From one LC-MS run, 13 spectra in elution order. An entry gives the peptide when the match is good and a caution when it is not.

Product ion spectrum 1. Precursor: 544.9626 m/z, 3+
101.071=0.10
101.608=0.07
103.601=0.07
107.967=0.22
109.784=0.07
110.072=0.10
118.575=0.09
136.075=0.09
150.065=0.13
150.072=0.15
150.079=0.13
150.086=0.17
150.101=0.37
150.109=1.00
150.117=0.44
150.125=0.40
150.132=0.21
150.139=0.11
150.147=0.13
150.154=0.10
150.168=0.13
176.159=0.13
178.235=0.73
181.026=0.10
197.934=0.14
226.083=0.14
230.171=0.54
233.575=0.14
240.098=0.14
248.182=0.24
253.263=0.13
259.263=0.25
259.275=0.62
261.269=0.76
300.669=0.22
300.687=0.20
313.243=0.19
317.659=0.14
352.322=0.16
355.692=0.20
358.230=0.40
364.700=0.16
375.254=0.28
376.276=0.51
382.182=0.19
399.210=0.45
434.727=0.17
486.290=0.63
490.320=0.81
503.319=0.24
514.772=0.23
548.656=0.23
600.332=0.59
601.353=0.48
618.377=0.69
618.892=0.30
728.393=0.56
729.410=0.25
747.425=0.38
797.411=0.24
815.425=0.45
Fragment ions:
376.276: y(1)
490.320: y(2)
618.377: y(3)
747.425: y(4)
358.230: b(1)
486.290: b(2)
600.332: b(3)
728.393: b(4)
815.425: b(5)
601.353: y(3)-NH3
729.410: y(4)-H2O
797.411: b(5)-H2O
101.071: imm. Q
230.171: tag ion
Candidates: {"[+229.1629]-QQNQSAEQNK[+229.1629]": 0.99}
Calculated mass: 1631.8633 Da

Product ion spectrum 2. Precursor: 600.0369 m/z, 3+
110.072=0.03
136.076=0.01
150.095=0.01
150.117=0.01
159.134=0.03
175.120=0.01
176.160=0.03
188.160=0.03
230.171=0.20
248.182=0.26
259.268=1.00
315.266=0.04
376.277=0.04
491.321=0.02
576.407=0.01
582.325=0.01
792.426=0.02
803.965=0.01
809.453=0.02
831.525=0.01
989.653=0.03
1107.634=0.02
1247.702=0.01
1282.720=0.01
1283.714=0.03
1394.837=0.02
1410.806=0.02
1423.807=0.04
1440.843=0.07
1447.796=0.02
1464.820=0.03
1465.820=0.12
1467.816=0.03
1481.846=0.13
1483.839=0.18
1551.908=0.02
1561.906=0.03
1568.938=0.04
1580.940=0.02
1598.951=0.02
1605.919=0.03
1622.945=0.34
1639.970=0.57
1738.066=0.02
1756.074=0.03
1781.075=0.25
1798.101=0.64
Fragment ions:
376.277: y(1)
989.653: y(4)
809.453: b(4)
792.426: b(4)-NH3
1798.101: precursor
230.171: tag ion
Candidates: {"[+229.1629]-FRFEQQK[+229.1629]K[+229.1629]": 0.90}
Calculated mass: 1797.0870 Da | Source protein: Translation initiation factor IF-3 (infC, P55872) | Residues: 66-73 | Taxon: Bacillus subtilis

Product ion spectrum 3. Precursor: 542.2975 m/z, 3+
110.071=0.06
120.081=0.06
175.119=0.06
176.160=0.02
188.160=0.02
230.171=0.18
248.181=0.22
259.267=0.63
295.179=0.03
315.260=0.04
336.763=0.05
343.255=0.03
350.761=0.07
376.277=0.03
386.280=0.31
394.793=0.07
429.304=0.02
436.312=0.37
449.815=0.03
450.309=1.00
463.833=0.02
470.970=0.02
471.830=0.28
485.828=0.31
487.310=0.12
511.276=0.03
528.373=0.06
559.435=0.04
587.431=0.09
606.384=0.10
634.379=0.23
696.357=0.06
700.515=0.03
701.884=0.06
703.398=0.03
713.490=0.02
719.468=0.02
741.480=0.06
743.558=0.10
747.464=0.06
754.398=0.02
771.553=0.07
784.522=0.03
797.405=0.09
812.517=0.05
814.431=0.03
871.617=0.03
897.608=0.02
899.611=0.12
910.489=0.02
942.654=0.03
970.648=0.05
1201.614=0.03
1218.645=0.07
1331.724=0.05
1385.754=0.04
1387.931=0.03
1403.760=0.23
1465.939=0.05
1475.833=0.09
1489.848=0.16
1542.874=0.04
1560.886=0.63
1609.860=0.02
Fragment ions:
175.119: y(1)
343.255: b(1)
487.310: b(3)
634.379: b(4)
747.464: b(5)
814.431: y(7)-CH4SO
1218.645: y(11)-CH4SO
315.260: a(1)
606.384: a(4)
719.468: a(5)
120.081: imm. F
230.171: tag ion
Candidates: {"[+229.1629]-ISGFITGQM[+15.9949]NRR": 0.90}
Calculated mass: 1623.8718 Da | Source protein: Uncharacterized protein YhcM (yhcM, P54597) | Residues: 33-44 | Taxon: Bacillus subtilis

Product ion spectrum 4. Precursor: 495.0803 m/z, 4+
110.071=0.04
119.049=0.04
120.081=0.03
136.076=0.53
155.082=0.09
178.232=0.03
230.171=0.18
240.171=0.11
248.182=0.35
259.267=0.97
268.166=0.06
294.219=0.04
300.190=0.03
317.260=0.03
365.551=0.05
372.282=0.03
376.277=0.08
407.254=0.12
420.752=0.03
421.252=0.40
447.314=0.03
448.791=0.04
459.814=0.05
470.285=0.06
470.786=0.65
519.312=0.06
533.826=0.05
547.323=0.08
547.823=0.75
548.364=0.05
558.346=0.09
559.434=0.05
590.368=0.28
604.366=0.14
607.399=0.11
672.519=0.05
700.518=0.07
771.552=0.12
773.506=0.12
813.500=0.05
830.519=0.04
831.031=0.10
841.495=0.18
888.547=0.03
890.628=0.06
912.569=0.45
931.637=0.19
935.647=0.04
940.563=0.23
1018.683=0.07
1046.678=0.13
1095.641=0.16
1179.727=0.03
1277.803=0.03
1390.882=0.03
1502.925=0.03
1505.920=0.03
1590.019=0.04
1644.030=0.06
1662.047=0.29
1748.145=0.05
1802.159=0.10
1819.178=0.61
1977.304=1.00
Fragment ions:
376.277: y(1)
931.637: y(4)
1277.803: y(7)
1390.882: y(8)
294.219: b(1)++
700.518: b(2)
771.552: b(3)
459.814: b(4)++
1046.678: b(5)
559.434: a(1)
672.519: a(2)
1018.683: a(5)
1977.304: precursor
120.081: imm. F
230.171: tag ion
Candidates: {"[+229.1629]-K[+229.1629]LAFQPTK[+229.1629]K[+229.1629]": 0.90}
Calculated mass: 1976.2958 Da | Source protein: Spore coat polysaccharide biosynthesis protein SpsB (spsB, P39622) | Residues: 289-297 | Taxon: Bacillus subtilis

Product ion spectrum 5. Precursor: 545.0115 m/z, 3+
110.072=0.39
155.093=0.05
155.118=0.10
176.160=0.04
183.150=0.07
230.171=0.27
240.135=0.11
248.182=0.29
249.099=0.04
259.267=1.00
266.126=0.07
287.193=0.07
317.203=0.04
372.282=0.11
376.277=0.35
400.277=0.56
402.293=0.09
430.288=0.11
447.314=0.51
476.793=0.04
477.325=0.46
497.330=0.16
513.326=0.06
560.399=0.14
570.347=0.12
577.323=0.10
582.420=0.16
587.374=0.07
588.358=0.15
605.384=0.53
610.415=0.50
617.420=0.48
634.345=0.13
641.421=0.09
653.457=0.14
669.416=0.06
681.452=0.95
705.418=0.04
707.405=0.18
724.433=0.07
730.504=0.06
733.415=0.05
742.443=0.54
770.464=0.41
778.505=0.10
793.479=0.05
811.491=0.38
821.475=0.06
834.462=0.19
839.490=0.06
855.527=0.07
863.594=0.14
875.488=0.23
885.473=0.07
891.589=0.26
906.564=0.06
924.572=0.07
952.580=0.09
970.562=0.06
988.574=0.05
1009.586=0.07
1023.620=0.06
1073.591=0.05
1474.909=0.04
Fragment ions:
376.277: y(1)
477.325: y(2)
605.384: y(3)
742.443: y(4)
855.527: y(5)
952.580: y(6)
476.793: y(6)++
1023.620: y(7)
287.193: b(1)
400.277: b(2)
497.330: b(3)
610.415: b(4)
681.452: b(5)
778.505: b(6)
891.589: b(7)
587.374: y(3)-H2O
588.358: y(3)-NH3
724.433: y(4)-H2O
570.347: b(9)-NH3++
372.282: a(2)
582.420: a(4)
653.457: a(5)
863.594: a(7)
266.126: internal HQ
110.072: imm. H
230.171: tag ion
Candidates: {"[+229.1629]-GLPIAPIHQTK[+229.1629]": 0.99}
Calculated mass: 1632.0129 Da | Source protein: Spore coat protein S (cotS, P46914) | Residues: 72-82 | Taxon: Bacillus subtilis

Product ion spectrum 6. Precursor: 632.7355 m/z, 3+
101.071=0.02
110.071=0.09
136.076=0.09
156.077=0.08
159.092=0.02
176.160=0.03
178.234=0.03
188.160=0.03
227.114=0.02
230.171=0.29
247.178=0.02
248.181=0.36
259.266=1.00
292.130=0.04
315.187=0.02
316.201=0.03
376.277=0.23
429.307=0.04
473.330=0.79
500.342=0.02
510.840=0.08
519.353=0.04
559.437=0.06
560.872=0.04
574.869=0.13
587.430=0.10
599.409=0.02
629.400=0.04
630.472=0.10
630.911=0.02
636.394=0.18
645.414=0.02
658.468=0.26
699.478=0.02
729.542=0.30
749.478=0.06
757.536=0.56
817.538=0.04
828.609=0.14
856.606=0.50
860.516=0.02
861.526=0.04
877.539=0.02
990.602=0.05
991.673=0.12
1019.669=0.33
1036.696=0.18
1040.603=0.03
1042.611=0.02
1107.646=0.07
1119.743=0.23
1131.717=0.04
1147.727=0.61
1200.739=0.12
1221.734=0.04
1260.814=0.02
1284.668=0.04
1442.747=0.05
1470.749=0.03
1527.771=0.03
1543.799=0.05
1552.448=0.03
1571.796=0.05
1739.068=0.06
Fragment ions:
376.277: y(1)
473.330: y(2)
636.394: y(3)
749.478: y(4)
877.539: y(5)
1040.603: y(6)
587.430: b(1)
658.468: b(2)
757.536: b(3)
856.606: b(4)
1019.669: b(5)
1147.727: b(6)
1260.814: b(7)
630.911: b(7)++
860.516: y(5)-NH3
559.437: a(1)
630.472: a(2)
729.542: a(3)
828.609: a(4)
991.673: a(5)
292.130: internal YQ
101.071: imm. Q
136.076: imm. Y
230.171: tag ion
Candidates: {"[+229.1629]-K[+229.1629]AVVYQIYPK[+229.1629]": 0.99}
Calculated mass: 1895.1853 Da | Source protein: Trehalose-6-phosphate hydrolase (treA, P39795) | Residues: 11-20 | Taxon: Bacillus subtilis

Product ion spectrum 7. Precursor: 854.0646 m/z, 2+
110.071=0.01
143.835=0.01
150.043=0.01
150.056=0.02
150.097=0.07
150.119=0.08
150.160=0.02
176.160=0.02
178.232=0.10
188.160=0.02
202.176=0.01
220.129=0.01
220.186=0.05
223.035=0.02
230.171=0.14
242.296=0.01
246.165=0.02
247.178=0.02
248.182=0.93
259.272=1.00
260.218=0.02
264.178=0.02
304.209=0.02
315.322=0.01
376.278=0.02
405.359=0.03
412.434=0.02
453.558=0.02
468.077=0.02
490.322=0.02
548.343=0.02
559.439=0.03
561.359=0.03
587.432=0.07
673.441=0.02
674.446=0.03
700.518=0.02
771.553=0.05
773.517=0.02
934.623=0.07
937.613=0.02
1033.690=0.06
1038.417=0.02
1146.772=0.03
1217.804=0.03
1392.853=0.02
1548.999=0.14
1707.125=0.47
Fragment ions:
376.278: y(1)
490.322: y(3)
561.359: y(4)
674.446: y(5)
773.517: y(6)
587.432: b(1)
700.518: b(2)
771.553: b(3)
934.623: b(4)
1033.690: b(5)
1146.772: b(6)
1217.804: b(7)
559.439: a(1)
1707.125: precursor
230.171: tag ion
Candidates: {"[+229.1629]-K[+229.1629]LAYVIAGGK[+229.1629]": 0.90}
Calculated mass: 1706.1063 Da | Source protein: Probable 3-hydroxyacyl-CoA dehydrogenase (fadN, O32178) | Residues: 735-744 | Taxon: Bacillus subtilis

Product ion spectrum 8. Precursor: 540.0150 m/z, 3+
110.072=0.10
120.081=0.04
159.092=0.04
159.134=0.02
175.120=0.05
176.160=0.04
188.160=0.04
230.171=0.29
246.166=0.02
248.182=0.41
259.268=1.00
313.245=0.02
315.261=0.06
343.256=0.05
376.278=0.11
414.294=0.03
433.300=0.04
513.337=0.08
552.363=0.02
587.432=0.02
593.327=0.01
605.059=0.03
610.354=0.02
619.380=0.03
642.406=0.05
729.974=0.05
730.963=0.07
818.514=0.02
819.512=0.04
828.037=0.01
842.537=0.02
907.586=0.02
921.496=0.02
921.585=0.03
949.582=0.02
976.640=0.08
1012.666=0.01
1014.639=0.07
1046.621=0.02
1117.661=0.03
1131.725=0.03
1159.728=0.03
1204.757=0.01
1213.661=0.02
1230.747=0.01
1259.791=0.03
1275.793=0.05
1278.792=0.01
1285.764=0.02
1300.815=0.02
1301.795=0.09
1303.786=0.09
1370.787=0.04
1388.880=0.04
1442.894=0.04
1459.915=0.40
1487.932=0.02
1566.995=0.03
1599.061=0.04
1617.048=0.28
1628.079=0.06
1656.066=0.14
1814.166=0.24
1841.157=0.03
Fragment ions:
376.278: y(1)
433.300: y(2)
619.380: y(3)
976.640: y(4)
1204.757: y(6)
1275.793: y(7)
343.256: b(1)
414.294: b(2)
642.406: b(4)
315.261: a(1)
159.092: imm. W
230.171: tag ion
Candidates: {"[+229.1629]-LALDK[+229.1629]WGK[+229.1629]": 0.90}
Calculated mass: 1617.0222 Da | Source protein: 2,3-diketo-5-methylthiopentyl-1-phosphate enolase (mtnW, O31666) | Residues: 394-401 | Taxon: Bacillus subtilis

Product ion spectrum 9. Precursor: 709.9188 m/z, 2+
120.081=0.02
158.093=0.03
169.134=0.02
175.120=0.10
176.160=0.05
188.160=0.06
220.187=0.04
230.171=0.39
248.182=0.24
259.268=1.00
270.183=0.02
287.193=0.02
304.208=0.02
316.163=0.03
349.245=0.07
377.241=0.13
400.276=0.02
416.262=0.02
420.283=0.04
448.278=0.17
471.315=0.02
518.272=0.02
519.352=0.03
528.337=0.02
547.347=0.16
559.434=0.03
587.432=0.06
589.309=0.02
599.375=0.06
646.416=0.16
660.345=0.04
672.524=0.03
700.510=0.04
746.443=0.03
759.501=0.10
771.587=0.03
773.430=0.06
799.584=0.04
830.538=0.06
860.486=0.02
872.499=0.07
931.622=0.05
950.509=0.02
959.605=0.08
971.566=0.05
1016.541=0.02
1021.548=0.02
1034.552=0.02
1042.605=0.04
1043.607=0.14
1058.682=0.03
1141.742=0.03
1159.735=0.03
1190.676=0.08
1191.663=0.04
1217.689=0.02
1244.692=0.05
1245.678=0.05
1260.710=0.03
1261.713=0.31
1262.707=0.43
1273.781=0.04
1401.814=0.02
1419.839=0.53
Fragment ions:
175.120: y(1)
518.272: y(5)
589.309: y(6)
660.345: y(7)
773.430: y(8)
872.499: y(9)
971.566: y(10)
1042.605: y(11)
377.241: b(1)
448.278: b(2)
547.347: b(3)
646.416: b(4)
759.501: b(5)
830.538: b(6)
158.093: y(1)-NH3
316.163: y(3)-NH3
349.245: a(1)
420.283: a(2)
519.352: a(3)
270.183: internal AVV
120.081: imm. F
230.171: tag ion
Candidates: {"[+229.1629]-FAVVLAAGQGTR": 0.99}
Calculated mass: 1417.8244 Da | Source protein: Bifunctional protein GlmU (glmU, P14192) | Residues: 5-16 | Taxon: Bacillus subtilis

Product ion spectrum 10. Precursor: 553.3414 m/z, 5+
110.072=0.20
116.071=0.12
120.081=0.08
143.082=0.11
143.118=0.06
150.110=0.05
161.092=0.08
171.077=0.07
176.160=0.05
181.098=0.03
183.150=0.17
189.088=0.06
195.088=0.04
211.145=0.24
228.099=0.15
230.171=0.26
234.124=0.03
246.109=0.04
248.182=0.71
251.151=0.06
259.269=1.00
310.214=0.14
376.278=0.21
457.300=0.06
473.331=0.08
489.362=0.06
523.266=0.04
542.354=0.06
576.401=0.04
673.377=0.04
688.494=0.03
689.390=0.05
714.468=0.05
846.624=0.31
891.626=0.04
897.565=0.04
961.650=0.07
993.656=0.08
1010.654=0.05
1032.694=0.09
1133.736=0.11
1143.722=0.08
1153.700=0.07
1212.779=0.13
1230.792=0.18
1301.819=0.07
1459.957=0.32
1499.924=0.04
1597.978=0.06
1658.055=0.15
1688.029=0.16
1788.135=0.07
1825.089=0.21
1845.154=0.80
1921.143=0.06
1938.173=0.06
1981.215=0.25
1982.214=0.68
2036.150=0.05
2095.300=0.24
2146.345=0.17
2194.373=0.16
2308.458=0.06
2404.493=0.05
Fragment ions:
376.278: y(1)
846.624: y(3)
961.650: y(4)
1032.694: y(5)
1133.736: y(6)
1230.792: y(7)
897.565: b(7)
1010.654: b(8)
1212.779: y(7)-H2O
1597.978: y(12)-H2O
110.072: imm. H
230.171: tag ion
Candidates: {"[+229.1629]-STGLPLVLHGGTGIPTADIK[+229.1629]K[+229.1629]": 0.90}
Calculated mass: 2761.6674 Da | Source protein: Probable fructose-bisphosphate aldolase (fbaA, P13243) | Residues: 201-221 | Taxon: Bacillus subtilis

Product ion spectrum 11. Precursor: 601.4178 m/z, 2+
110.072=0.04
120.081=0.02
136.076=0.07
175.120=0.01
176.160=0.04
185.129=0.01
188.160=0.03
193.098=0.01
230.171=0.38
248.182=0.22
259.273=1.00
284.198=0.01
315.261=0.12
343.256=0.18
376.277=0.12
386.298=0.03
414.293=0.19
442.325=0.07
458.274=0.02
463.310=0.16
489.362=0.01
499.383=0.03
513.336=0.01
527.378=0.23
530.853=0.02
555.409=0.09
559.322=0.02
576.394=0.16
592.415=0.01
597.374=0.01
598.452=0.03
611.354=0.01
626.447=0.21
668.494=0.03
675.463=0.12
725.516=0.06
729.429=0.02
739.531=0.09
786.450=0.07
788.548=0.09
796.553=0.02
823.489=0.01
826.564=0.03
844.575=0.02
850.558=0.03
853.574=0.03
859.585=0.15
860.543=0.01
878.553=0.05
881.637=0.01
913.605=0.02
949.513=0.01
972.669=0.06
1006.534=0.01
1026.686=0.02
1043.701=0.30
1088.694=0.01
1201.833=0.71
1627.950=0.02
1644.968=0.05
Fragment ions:
376.277: y(1)
463.310: y(2)
576.394: y(3)
675.463: y(4)
788.548: y(5)
859.585: y(6)
343.256: b(1)
414.293: b(2)
527.378: b(3)
626.447: b(4)
739.531: b(5)
826.564: b(6)
315.261: a(1)
386.298: a(2)
499.383: a(3)
598.452: a(4)
592.415: precursor-H2O++
1201.833: precursor
284.198: internal ALV
230.171: tag ion
Candidates: {"[+229.1629]-LALVISK[+229.1629]": 0.80, "[+229.1629]-LAIVLSK[+229.1629]": 0.15}

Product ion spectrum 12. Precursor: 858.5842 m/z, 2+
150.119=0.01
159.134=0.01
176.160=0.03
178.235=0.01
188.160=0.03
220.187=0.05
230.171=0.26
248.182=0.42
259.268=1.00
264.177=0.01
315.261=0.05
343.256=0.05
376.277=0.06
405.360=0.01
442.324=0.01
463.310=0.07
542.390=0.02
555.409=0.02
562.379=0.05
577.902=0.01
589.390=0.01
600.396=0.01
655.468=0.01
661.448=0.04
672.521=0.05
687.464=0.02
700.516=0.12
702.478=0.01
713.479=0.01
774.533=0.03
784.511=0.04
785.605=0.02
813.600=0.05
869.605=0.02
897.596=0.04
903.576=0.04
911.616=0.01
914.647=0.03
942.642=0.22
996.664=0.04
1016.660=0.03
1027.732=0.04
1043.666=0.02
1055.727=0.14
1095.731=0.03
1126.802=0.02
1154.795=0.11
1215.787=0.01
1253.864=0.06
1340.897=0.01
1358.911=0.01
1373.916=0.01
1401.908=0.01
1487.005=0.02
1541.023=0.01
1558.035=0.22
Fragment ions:
376.277: y(1)
463.310: y(2)
562.379: y(3)
661.448: y(4)
774.533: y(5)
903.576: y(6)
1016.660: y(7)
1373.916: y(8)
687.464: y(8)++
343.256: b(1)
700.516: b(2)
813.600: b(3)
942.642: b(4)
1055.727: b(5)
1154.795: b(6)
577.902: b(6)++
1253.864: b(7)
1340.897: b(8)
315.261: a(1)
672.521: a(2)
785.605: a(3)
914.647: a(4)
1027.732: a(5)
1126.802: a(6)
600.396: internal K[+229.1629]IE
713.479: internal K[+229.1629]IEI
230.171: tag ion
Candidates: {"[+229.1629]-LK[+229.1629]IEIVVSK[+229.1629]": 0.99}
Calculated mass: 1715.1529 Da | Source protein: Nitrogen regulatory PII-like protein (nrgB, Q07428) | Residues: 63-71 | Taxon: Bacillus subtilis

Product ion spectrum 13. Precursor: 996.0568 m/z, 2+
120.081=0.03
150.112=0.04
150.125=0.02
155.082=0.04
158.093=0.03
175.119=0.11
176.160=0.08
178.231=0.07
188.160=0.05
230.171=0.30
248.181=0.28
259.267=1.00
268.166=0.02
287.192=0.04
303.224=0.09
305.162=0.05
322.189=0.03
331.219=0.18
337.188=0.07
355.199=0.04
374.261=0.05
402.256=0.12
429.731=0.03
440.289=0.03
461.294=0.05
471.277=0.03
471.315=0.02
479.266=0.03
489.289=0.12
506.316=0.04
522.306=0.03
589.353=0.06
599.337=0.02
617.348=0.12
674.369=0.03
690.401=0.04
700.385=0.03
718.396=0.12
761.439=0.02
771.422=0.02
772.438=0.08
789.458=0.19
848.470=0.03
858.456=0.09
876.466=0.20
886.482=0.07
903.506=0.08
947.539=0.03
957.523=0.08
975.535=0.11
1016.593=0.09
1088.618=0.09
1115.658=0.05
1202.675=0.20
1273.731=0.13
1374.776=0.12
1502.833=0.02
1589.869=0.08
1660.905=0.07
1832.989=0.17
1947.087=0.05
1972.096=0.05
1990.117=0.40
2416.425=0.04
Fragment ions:
175.119: y(1)
322.189: y(2)
522.306: y(4)
789.458: y(7)
903.506: y(8)
1016.593: y(9)
1115.658: y(10)
1273.731: y(12)
1374.776: y(13)
1502.833: y(14)
1589.869: y(15)
1660.905: y(16)
331.219: b(1)
402.256: b(2)
489.289: b(3)
617.348: b(4)
718.396: b(5)
876.466: b(7)
975.535: b(8)
1088.618: b(9)
158.093: y(1)-NH3
305.162: y(2)-NH3
772.438: y(7)-NH3
886.482: y(8)-NH3
471.277: b(3)-H2O
599.337: b(4)-H2O
700.385: b(5)-H2O
771.422: b(6)-H2O
858.456: b(7)-H2O
957.523: b(8)-H2O
303.224: a(1)
374.261: a(2)
461.294: a(3)
589.353: a(4)
690.401: a(5)
848.470: a(7)
947.539: a(8)
155.082: internal PG
268.166: internal PGL
355.199: internal PGLS
120.081: imm. F
230.171: tag ion
Candidates: {"[+229.1629]-TASQTASVLNPGLSLFR": 0.99}
Calculated mass: 1990.1050 Da | Source protein: Uncharacterized protein YtlQ (ytlQ, O34471) | Residues: 201-217 | Taxon: Bacillus subtilis

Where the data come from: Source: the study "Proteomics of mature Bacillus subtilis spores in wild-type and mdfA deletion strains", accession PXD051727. Sample from Bacillus subtilis PY79. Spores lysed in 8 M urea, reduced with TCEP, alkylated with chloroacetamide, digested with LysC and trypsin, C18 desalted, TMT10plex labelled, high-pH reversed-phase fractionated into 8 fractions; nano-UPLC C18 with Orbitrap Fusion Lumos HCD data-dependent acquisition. The sample: strain: PY79; material: mature spores; extract: high pH reversed-phase peptide fraction; fraction: 8. The protease here was trypsin.